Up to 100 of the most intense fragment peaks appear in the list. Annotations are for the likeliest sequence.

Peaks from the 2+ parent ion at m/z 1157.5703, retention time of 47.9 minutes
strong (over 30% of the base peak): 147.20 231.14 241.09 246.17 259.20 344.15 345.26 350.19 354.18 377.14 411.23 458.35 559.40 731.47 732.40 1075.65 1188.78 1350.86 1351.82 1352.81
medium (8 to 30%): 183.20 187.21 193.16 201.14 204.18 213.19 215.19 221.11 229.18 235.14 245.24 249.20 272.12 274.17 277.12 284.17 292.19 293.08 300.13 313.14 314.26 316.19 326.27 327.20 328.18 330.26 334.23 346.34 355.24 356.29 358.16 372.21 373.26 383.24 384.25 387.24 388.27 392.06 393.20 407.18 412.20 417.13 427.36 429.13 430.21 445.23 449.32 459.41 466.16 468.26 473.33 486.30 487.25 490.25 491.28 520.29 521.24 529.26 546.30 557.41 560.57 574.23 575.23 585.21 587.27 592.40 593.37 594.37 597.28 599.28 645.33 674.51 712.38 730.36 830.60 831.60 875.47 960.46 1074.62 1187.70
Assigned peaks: 147.20: y1 +K, 246.17: y2 +V, 345.26: y3 +V, 458.35: y4 +I, 559.40: y5 +T, 674.51: y6 +D, 731.47: y7 +G, 830.60: y8 +V, 1074.62: y10 +DE, 1187.70: y11 +I, 594.37: y11(2+), 1350.86: y12 +Y, 259.20: b2 +EE, 372.21: b3 +L, 429.13: b4 +G, 592.40: b5 +Y, 229.18: y2-NH3, 241.09: b2-H2O, 354.18: b3-H2O, 411.23: b4-H2O, 574.23: b5-H2O, 645.33: b6-H2O, 231.14: a2, 344.15: a3, 412.20: b4-H2O isotope, 560.57: y5 isotope
Proposed sequence: EELGYADSVYIDEVGDTIVVK - secure
Modifications: none
Theoretical neutral mass: 2313.1264 Da
Intensity explained: 38%
Bonds covered: 15 of 20
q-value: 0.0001
Organism: Apis mellifera

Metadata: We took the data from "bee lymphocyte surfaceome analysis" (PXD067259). The biological material was derived from Apis mellifera. For digestion, trypsin was used. Instrument used: Orbitrap Exploris 240. Fragmentation used: HCD. Fragment m/z values are accurate only to about 0.5.